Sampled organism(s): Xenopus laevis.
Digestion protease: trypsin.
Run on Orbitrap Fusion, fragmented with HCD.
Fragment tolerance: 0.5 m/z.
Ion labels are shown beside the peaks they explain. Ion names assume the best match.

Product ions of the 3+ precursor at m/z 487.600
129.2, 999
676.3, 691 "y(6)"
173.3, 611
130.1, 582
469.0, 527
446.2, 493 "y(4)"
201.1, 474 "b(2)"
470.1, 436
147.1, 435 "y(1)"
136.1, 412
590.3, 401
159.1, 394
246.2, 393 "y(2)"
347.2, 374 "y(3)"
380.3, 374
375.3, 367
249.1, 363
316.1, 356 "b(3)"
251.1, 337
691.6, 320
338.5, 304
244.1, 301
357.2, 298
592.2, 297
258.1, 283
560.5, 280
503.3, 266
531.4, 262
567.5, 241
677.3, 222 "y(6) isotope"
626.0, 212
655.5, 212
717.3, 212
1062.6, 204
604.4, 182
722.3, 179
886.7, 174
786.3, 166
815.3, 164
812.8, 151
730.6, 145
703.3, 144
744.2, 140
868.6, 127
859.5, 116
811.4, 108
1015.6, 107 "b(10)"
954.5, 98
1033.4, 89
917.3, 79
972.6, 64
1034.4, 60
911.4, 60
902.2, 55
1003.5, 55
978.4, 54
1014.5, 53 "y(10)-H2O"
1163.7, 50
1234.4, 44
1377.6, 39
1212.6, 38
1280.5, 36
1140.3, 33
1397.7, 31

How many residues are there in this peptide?
Number of residues: 14.

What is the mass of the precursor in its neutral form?
Result 1459.778 Da; calc: (m/z − 1.00728) × 3.

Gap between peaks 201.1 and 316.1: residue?
The residue mass of aspartate (D) is 115.0, which matches the gap of 115.0.

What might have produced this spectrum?
LSDIGEGITEVTVK (secure, 99%)

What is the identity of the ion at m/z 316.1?
Peak m/z 316.1 -> b(3): the first 3 residues (LSD), charge 1+.

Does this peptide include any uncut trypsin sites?
No missed sites.

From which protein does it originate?
Dihydrolipoamide acetyltransferase component of pyruvate dehydrogenase complex (XELAEV_18025465mg, A0A974D1Q3), residues 169 to 182; it is shared, with other genes numbering 3.

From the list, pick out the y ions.
y1, y2, y3, y4 and y6.